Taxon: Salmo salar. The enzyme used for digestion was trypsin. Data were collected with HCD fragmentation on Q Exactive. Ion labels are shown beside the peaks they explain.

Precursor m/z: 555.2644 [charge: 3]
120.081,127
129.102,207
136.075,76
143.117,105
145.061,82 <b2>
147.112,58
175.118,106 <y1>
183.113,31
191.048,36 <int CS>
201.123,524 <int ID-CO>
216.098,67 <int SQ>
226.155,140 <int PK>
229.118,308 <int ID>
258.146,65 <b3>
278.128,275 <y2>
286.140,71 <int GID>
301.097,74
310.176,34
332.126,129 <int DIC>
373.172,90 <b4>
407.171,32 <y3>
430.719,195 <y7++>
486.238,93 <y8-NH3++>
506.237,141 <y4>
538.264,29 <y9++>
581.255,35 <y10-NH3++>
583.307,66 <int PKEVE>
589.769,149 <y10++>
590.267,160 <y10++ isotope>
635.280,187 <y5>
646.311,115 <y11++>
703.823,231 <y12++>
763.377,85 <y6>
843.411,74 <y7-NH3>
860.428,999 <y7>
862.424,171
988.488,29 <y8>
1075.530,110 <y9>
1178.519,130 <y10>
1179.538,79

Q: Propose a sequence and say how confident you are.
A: SGIDICSQPKEVECR
Confidence in the match: 99%

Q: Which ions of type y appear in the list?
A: y1, y2, y3, y4, y5, y6, y7, y8, y9, y10, y11 and y12.